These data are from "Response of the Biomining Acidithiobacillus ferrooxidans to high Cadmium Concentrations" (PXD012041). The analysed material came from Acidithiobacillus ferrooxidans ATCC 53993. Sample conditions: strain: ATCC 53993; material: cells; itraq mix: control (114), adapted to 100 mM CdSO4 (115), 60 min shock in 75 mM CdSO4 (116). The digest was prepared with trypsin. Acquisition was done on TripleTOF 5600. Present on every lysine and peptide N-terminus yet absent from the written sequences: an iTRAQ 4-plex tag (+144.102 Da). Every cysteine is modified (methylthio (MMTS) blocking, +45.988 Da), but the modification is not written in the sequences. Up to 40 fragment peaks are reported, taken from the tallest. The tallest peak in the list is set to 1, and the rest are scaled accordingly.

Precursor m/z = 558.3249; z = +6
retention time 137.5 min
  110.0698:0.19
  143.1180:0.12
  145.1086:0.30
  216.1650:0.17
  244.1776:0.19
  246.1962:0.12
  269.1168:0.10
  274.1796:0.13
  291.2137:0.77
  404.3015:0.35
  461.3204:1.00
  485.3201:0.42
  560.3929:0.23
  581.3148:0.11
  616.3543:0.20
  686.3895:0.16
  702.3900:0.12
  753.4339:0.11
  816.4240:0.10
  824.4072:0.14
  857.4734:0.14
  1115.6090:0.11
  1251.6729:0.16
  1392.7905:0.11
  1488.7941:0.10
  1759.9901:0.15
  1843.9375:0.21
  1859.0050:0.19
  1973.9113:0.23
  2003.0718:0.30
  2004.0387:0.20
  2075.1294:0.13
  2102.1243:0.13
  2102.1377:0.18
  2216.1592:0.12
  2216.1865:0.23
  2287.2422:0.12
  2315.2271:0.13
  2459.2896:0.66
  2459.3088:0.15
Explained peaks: 110.0698 is immonium H; 145.1086 is tag ion; 244.1776 is b1; 291.2137 is y1; 404.3015 is y2; 461.3204 is y3; 485.3201 is b3; 560.3929 is y4; 616.3543 is b4; 753.4339 is b5; 2004.0387 is b14; 2216.1865 is b16; 2287.2422 is b17; 2459.3088 is b19
First choice: VLQMHANERHEIKEVLAGDIAAAVGLK (90%)
Modified residues: only the fixed ones
Chemical formula: C139[13C]9H250N41[15N]3O41S
Monoisotopic mass: 3343.8764 Da
Precursor error: +8.8 ppm
Matched intensity: 51%
Backbone bonds with an ion: 12 of 26
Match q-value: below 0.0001
Organism: Acidithiobacillus ferrooxidans
Neutral mass: 3343.906 Da
Residues the ladder does not order: L2-Q3, A6-E14, V15-L16, G18-D19, I20-A23